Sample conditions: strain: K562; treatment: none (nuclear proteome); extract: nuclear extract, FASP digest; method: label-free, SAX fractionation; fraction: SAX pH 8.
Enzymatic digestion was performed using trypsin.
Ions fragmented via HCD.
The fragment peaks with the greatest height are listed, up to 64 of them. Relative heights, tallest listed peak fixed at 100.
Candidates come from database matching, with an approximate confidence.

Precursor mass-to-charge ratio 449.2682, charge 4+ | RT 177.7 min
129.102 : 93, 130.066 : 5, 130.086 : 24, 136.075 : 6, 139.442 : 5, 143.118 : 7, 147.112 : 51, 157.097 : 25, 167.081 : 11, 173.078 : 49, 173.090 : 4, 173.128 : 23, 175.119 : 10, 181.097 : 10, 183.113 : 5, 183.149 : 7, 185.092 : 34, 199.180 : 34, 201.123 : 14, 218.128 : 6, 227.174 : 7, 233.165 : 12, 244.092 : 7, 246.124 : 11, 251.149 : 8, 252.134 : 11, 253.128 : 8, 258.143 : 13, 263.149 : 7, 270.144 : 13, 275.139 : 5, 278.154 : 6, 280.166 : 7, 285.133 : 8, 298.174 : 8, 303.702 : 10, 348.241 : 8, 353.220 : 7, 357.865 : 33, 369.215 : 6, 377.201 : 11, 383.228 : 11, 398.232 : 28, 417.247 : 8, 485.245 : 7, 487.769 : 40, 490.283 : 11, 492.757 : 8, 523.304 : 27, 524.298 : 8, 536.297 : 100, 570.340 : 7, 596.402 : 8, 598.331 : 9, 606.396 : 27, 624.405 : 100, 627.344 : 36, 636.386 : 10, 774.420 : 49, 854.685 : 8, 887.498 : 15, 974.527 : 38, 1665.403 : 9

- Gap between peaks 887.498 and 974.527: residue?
  Subtraction gives 87.029, which matches the residue mass of serine (S) (87.032).

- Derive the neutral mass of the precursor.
  Neutral mass: 1793.044 Da; formula: (m/z − 1.00728) × 4.

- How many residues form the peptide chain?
  16 residues.

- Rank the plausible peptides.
  LLKPTAVPSIFHLTEK
Confidence: 0.99

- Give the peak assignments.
  147.11 y1 | 377.20 y3 | 490.28 y4 | 627.34 y5 | 774.42 y6 | 887.50 y7 | 974.53 y8 | 487.77 y8^2+ | 536.30 y9^2+ | 357.87 y9^3+ | 523.30 y14^3+ | 227.17 b2 | 624.41 b6 | 129.10 y1-H2O | 130.09 y1-NH3 | 258.14 y2-H2O | 130.07 y2-NH3^2+ | 606.40 b6-H2O | 303.70 b6-H2O^2+ | 199.18 a2 | 157.10 internal PS-CO | 167.08 internal PS-H2O | 173.09 internal TA | 173.13 internal SI-CO | 183.11 internal SI-H2O | 185.09 internal PS | 201.12 internal SI | 251.15 internal HL | 252.13 internal PTA-H2O | 270.14 internal PTA | 280.17 internal PSI-H2O | 285.13 internal FH | 298.17 internal PSI | 369.22 internal PTAV

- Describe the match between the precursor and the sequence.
  The mass error is -0.8 ppm, as the calculated m/z is 449.2686.

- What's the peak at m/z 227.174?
  The peak at m/z 227.174 belongs to b2, i.e. the first 2 residues (LL), charge 1+.

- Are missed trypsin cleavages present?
  No site was missed.

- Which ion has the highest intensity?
  The ion at m/z 536.297 is y9^2+, corresponding to the last 9 residues (PSIFHLTEK), charge 2+.